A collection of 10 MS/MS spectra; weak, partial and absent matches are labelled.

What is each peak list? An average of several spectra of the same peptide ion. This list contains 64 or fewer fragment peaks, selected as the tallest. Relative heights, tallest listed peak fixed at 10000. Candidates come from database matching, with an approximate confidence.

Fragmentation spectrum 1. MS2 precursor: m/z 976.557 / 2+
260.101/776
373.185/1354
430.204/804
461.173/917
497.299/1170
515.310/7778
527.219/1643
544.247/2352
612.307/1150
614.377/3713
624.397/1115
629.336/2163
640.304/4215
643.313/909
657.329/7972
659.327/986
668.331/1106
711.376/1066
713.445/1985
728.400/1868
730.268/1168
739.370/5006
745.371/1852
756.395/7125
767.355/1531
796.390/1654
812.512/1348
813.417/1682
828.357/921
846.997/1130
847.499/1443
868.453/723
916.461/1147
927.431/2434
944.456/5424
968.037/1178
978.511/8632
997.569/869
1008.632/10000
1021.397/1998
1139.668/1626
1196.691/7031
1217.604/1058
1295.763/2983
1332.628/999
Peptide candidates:
  VC(cam)LGNLVGMPVVVVPTGLK (99%)
Formula: C88H154N22O23S2
Monoisotopic mass: 1951.0999 Da
Bonds covered: 12 of 18
Order not shown by the fragments: V1-C2, P10-V11, P15-K19
Peak identities:
260.101/776 = b2+
373.185/1354 = b3+
430.204/804 = b4+
461.173/917 = none
497.299/1170 = y5-H2O+
515.310/7778 = y5+
527.219/1643 = b5-NH3+
544.247/2352 = b5+
612.307/1150 = none
614.377/3713 = y6+
624.397/1115 = none
629.336/2163 = a6+
640.304/4215 = b6-NH3+
643.313/909 = none
657.329/7972 = b6+
659.327/986 = none
668.331/1106 = none
711.376/1066 = none
713.445/1985 = y7+
728.400/1868 = a7+
730.268/1168 = none
739.370/5006 = b7-NH3+
745.371/1852 = none
756.395/7125 = b7+
767.355/1531 = none
796.390/1654 = b8-NH3+
812.512/1348 = y8+
813.417/1682 = b8+
828.357/921 = none
846.997/1130 = y17++
847.499/1443 = y17++ isotope
868.453/723 = none
916.461/1147 = a9+
927.431/2434 = b9-NH3+
944.456/5424 = b9+
968.037/1178 = precursor-NH3++
978.511/8632 = none
997.569/869 = none
1008.632/10000 = y10+
1021.397/1998 = none
1139.668/1626 = y11+
1196.691/7031 = y12+
1217.604/1058 = none
1295.763/2983 = y13+
1332.628/999 = none

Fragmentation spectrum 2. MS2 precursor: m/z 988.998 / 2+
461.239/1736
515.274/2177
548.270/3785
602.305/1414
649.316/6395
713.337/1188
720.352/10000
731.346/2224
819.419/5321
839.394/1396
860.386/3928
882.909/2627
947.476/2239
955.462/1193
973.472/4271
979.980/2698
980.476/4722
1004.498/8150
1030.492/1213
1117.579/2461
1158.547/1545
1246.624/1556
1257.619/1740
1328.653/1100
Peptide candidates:
  VLSSQSEELGQVATSNATR (99%)
Formula: C80H137N25O33
Monoisotopic mass: 1975.9811 Da
Bonds covered: 13 of 18
Order not shown by the fragments: V1-L2, S4-Q5, N16-R19
Peak identities:
461.239/1736 = y4+
515.274/2177 = b5+
548.270/3785 = y5+
602.305/1414 = b6+
649.316/6395 = y6+
713.337/1188 = b7-H2O+
720.352/10000 = y7+
731.346/2224 = b7+
819.419/5321 = y8+
839.394/1396 = y16++
860.386/3928 = b8+
882.909/2627 = y17++
947.476/2239 = y9+
955.462/1193 = b9-H2O+
973.472/4271 = b9+
979.980/2698 = precursor-H2O++
980.476/4722 = precursor-NH3++
1004.498/8150 = y10+
1030.492/1213 = b10+
1117.579/2461 = y11+
1158.547/1545 = b11+
1246.624/1556 = y12+
1257.619/1740 = b12+
1328.653/1100 = b13+

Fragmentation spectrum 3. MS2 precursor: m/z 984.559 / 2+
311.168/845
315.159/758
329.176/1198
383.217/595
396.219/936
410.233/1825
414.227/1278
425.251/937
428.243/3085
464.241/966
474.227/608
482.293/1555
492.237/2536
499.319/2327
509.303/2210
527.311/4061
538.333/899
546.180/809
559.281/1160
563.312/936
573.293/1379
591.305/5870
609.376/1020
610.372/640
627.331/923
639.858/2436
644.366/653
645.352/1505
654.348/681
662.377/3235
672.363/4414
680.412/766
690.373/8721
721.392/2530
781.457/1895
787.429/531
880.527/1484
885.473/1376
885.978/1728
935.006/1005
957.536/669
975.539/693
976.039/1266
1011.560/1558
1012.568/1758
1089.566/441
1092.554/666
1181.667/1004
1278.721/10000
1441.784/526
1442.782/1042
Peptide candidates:
  VVGGTLYPGLMVTAALLHR (99%)
Formula: C90H150N24O23S
Monoisotopic mass: 1967.1026 Da
Bonds covered: 13 of 18
Order not shown by the fragments: G3-T5, G9-L10, L17-R19
Peak identities:
311.168/845 = none
315.159/758 = int. VGGT
329.176/1198 = int. GGTL
383.217/595 = none
396.219/936 = b5-H2O+
410.233/1825 = none
414.227/1278 = b5+
425.251/937 = y3+
428.243/3085 = none
464.241/966 = none
474.227/608 = none
482.293/1555 = none
492.237/2536 = none
499.319/2327 = a6+
509.303/2210 = b6-H2O+
527.311/4061 = b6+
538.333/899 = y4+
546.180/809 = none
559.281/1160 = none
563.312/936 = none
573.293/1379 = none
591.305/5870 = none
609.376/1020 = y5+
610.372/640 = y5+ isotope
627.331/923 = none
639.858/2436 = y12++
644.366/653 = none
645.352/1505 = none
654.348/681 = none
662.377/3235 = a7+
672.363/4414 = b7-H2O+
680.412/766 = y6+
690.373/8721 = b7+
721.392/2530 = y13++
781.457/1895 = y7+
787.429/531 = b8+
880.527/1484 = y8+
885.473/1376 = y17++
885.978/1728 = y17++ isotope
935.006/1005 = y18++
957.536/669 = b10+
975.539/693 = precursor-H2O++
976.039/1266 = precursor-NH3++
1011.560/1558 = y9+
1012.568/1758 = y9+ isotope
1089.566/441 = none
1092.554/666 = none
1181.667/1004 = y11+
1278.721/10000 = y12+
1441.784/526 = y13+
1442.782/1042 = none

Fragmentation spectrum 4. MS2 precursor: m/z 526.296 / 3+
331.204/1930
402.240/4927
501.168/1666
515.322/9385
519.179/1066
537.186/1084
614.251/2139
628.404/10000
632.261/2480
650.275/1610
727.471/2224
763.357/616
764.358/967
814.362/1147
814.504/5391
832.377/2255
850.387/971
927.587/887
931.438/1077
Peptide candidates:
  TTC(cam)SSILSVLLAGVR (99%)
Formula: C67H121N19O22S
Monoisotopic mass: 1575.8654 Da
Bonds covered: 8 of 14
Order not shown by the fragments: T1-S5, G13-R15
Peak identities:
331.204/1930 = y3+
402.240/4927 = y4+
501.168/1666 = none
515.322/9385 = y5+
519.179/1066 = b5-H2O+
537.186/1084 = b5+
614.251/2139 = none
628.404/10000 = y6+
632.261/2480 = b6-H2O+
650.275/1610 = b6+
727.471/2224 = y7+
763.357/616 = b7+
764.358/967 = none
814.362/1147 = none
814.504/5391 = y8+
832.377/2255 = b8-H2O+
850.387/971 = b8+
927.587/887 = y9+
931.438/1077 = b9-H2O+

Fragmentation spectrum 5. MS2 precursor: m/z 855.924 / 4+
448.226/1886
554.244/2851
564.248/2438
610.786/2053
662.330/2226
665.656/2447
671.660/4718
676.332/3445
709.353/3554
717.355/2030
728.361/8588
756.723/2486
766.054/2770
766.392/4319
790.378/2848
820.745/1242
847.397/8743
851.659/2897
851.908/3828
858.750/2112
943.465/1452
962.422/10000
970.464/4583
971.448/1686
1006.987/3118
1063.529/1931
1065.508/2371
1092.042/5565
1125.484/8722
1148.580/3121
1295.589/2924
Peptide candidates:
  VQFHNDQTHLLVVHESQLGIYDGNLDC(cam)LR (90%)
Formula: C149H230N44O47S
Monoisotopic mass: 3419.6681 Da
Bonds covered: 13 of 28
Order not shown by the fragments: V1-H4, N5-H9, L11-V13, H14-Q17, L25-D26, C27-R29
Peak identities:
448.226/1886 = y3+
554.244/2851 = b9++
564.248/2438 = none
610.786/2053 = b10++
662.330/2226 = none
665.656/2447 = none
671.660/4718 = b17+++
676.332/3445 = y5+
709.353/3554 = b18+++
717.355/2030 = none
728.361/8588 = b19+++
756.723/2486 = none
766.054/2770 = b20+++
766.392/4319 = b13++
790.378/2848 = y6+
820.745/1242 = none
847.397/8743 = y7+
851.659/2897 = precursor-NH3++++
851.908/3828 = precursor-NH3++++ isotope
858.750/2112 = b22+++
943.465/1452 = none
962.422/10000 = y8+
970.464/4583 = y25+++
971.448/1686 = none
1006.987/3118 = b17++
1063.529/1931 = b18++
1065.508/2371 = none
1092.042/5565 = b19++
1125.484/8722 = y9+
1148.580/3121 = b20++
1295.589/2924 = y11+

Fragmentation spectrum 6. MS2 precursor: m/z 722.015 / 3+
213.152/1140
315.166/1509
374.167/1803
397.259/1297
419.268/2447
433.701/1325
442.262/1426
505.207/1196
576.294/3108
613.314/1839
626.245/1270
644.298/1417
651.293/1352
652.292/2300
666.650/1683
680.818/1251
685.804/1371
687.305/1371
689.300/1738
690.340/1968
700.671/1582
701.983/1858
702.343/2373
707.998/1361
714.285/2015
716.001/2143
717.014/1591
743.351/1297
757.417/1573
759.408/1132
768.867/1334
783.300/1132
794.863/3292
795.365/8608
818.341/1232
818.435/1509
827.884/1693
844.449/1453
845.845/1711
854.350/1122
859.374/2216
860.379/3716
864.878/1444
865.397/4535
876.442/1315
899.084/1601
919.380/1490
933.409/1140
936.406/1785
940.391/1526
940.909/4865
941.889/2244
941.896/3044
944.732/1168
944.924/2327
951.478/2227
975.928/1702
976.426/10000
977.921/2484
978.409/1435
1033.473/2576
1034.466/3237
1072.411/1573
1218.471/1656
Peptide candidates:
  VLAYEFATM(ox)GSLHDMLHGR (90%)
Formula: C95H146N26O28S2
Monoisotopic mass: 2163.0241 Da
Bonds covered: 7 of 18
Order not shown by the fragments: V1-L2, F6-A7, T8-L12, H13-D14, M15-R19
Peak identities:
213.152/1140 = b2+
315.166/1509 = none
374.167/1803 = none
397.259/1297 = none
419.268/2447 = none
433.701/1325 = none
442.262/1426 = none
505.207/1196 = none
576.294/3108 = b5+
613.314/1839 = y5+
626.245/1270 = none
644.298/1417 = none
651.293/1352 = y17+++
652.292/2300 = none
666.650/1683 = none
680.818/1251 = none
685.804/1371 = y12++
687.305/1371 = none
689.300/1738 = none
690.340/1968 = none
700.671/1582 = precursor-CH4SO+++
701.983/1858 = none
702.343/2373 = none
707.998/1361 = none
714.285/2015 = none
716.001/2143 = precursor-H2O+++
717.014/1591 = none
743.351/1297 = none
757.417/1573 = none
759.408/1132 = none
768.867/1334 = none
783.300/1132 = none
794.863/3292 = y14++
795.365/8608 = none
818.341/1232 = none
818.435/1509 = none
827.884/1693 = none
844.449/1453 = none
845.845/1711 = none
854.350/1122 = none
859.374/2216 = y15++
860.379/3716 = none
864.878/1444 = none
865.397/4535 = y7+
876.442/1315 = none
899.084/1601 = none
919.380/1490 = none
933.409/1140 = none
936.406/1785 = none
940.391/1526 = none
940.909/4865 = y16++
941.889/2244 = none
941.896/3044 = none
944.732/1168 = none
944.924/2327 = none
951.478/2227 = none
975.928/1702 = none
976.426/10000 = y17++
977.921/2484 = none
978.409/1435 = none
1033.473/2576 = none
1034.466/3237 = none
1072.411/1573 = none
1218.471/1656 = none

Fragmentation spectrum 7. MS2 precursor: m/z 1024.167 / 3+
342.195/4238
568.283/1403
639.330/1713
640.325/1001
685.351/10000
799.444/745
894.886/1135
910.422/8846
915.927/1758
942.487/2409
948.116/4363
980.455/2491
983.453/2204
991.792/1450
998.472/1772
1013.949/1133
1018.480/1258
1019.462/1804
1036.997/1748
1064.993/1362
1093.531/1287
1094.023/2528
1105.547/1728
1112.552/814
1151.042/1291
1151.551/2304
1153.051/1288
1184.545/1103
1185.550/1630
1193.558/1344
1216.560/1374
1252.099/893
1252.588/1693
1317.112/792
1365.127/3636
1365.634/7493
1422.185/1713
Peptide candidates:
  VELPEAMDILEIDHNM(ox)VYGSIPAAAAER (90%)
Formula: C133H212N34O45S2
Monoisotopic mass: 3069.4787 Da
Bonds covered: 11 of 27
Order not shown by the fragments: V1-E2, P4-E5, D8-I9, I12-V17, G19-I21, P22-R28
Peak identities:
342.195/4238 = b3+
568.283/1403 = b5+
639.330/1713 = b6+
640.325/1001 = b6+ isotope
685.351/10000 = y7+
799.444/745 = none
894.886/1135 = none
910.422/8846 = y25+++
915.927/1758 = y17++
942.487/2409 = y10+
948.116/4363 = y26+++
980.455/2491 = y18++
983.453/2204 = b17++
991.792/1450 = none
998.472/1772 = b9+
1013.949/1133 = none
1018.480/1258 = precursor-NH3+++
1019.462/1804 = none
1036.997/1748 = y19++
1064.993/1362 = b18++
1093.531/1287 = none
1094.023/2528 = none
1105.547/1728 = y11+
1112.552/814 = none
1151.042/1291 = y21++
1151.551/2304 = y21++ isotope
1153.051/1288 = none
1184.545/1103 = b21-H2O++
1185.550/1630 = none
1193.558/1344 = b21++
1216.560/1374 = y22++
1252.099/893 = y23++
1252.588/1693 = y23++ isotope
1317.112/792 = none
1365.127/3636 = y25++
1365.634/7493 = y25++ isotope
1422.185/1713 = none

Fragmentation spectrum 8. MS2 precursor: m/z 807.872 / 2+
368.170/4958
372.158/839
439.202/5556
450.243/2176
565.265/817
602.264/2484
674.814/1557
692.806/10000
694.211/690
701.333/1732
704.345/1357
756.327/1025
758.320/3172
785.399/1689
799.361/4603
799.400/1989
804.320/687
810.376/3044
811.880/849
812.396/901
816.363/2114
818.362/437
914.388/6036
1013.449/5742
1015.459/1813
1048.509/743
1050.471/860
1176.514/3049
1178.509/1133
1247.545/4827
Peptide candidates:
  VMHAYVDSFDFQR (99%)
Formula: C73H103N19O21S
Monoisotopic mass: 1613.7297 Da
Bonds covered: 9 of 12
Order not shown by the fragments: S8-F9, F11-R13
Peak identities:
368.170/4958 = b3+
372.158/839 = int. HAY
439.202/5556 = b4+
450.243/2176 = y3+
565.265/817 = y4+
602.264/2484 = b5+
674.814/1557 = none
692.806/10000 = y11++
694.211/690 = none
701.333/1732 = b6+
704.345/1357 = none
756.327/1025 = none
758.320/3172 = y12++
785.399/1689 = none
799.361/4603 = y6+
799.400/1989 = none
804.320/687 = none
810.376/3044 = none
811.880/849 = none
812.396/901 = none
816.363/2114 = b7+
818.362/437 = none
914.388/6036 = y7+
1013.449/5742 = y8+
1015.459/1813 = none
1048.509/743 = none
1050.471/860 = b9+
1176.514/3049 = y9+
1178.509/1133 = none
1247.545/4827 = y10+

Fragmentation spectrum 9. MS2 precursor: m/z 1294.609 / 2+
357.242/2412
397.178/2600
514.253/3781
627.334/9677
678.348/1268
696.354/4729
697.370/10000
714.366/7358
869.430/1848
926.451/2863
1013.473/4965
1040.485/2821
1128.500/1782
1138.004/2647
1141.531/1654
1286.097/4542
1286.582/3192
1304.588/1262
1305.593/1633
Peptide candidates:
  VSQQALSPDNTYGVDSGGDPNEIPK (99%)
Formula: C109H170N30O43
Monoisotopic mass: 2587.2038 Da
Bonds covered: 12 of 24
Order not shown by the fragments: V1-A5, P8-D9, G13-V14, S16-G17, G18-D19, P20-E22, I23-K25
Peak identities:
357.242/2412 = y3+
397.178/2600 = none
514.253/3781 = b5+
627.334/9677 = b6+
678.348/1268 = none
696.354/4729 = b7-H2O+
697.370/10000 = y6+
714.366/7358 = b7+
869.430/1848 = y8+
926.451/2863 = b9+
1013.473/4965 = y10+
1040.485/2821 = b10+
1128.500/1782 = y11+
1138.004/2647 = none
1141.531/1654 = b11+
1286.097/4542 = none
1286.582/3192 = b12-H2O+
1304.588/1262 = b12+
1305.593/1633 = b12+ isotope

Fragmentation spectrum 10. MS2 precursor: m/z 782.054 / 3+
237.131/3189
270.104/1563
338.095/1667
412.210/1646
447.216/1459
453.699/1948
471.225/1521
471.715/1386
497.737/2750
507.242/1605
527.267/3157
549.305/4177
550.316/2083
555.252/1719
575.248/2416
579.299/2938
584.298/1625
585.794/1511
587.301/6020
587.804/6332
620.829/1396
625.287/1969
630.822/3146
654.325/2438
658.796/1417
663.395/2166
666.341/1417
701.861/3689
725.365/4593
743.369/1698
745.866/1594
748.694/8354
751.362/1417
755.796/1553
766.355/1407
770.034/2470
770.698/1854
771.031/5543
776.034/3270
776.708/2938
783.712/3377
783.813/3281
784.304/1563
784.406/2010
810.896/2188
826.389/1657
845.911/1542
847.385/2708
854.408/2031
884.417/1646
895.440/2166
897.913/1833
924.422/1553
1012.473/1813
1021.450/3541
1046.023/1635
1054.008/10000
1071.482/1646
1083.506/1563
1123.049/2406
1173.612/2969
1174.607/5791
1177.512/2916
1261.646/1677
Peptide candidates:
  VHGGGFVAESAASPNYHLFLN(deam)R (75%)
  VHGGGFVAESAASPN(deam)YHLFLNR (25%)
Peak identities for the first candidate:
237.131/3189 = b2+
270.104/1563 = none
338.095/1667 = none
412.210/1646 = none
447.216/1459 = int. FVAE
453.699/1948 = none
471.225/1521 = b10++
471.715/1386 = none
497.737/2750 = b11-H2O++
507.242/1605 = none
527.267/3157 = a6+
549.305/4177 = none
550.316/2083 = y4+
555.252/1719 = b6+
575.248/2416 = none
579.299/2938 = y9-NH3++
584.298/1625 = none
585.794/1511 = b13++
587.301/6020 = none
587.804/6332 = y9++
620.829/1396 = none
625.287/1969 = b14-H2O++
630.822/3146 = none
654.325/2438 = b7+
658.796/1417 = none
663.395/2166 = y5+
666.341/1417 = none
701.861/3689 = none
725.365/4593 = b8+
743.369/1698 = none
745.866/1594 = y13++
748.694/8354 = none
751.362/1417 = none
755.796/1553 = none
766.355/1407 = none
770.034/2470 = none
770.698/1854 = none
771.031/5543 = none
776.034/3270 = precursor-H2O+++
776.708/2938 = none
783.712/3377 = none
783.813/3281 = none
784.304/1563 = none
784.406/2010 = none
810.896/2188 = none
826.389/1657 = none
845.911/1542 = y15++
847.385/2708 = none
854.408/2031 = b9+
884.417/1646 = none
895.440/2166 = y16++
897.913/1833 = b18++
924.422/1553 = none
1012.473/1813 = b11+
1021.450/3541 = none
1046.023/1635 = y20-NH3++
1054.008/10000 = none
1071.482/1646 = none
1083.506/1563 = b12+
1123.049/2406 = y21++
1173.612/2969 = none
1174.607/5791 = y9+
1177.512/2916 = none
1261.646/1677 = y10+

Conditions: This sample is of Zea mays origin. Fragmentation method: CID.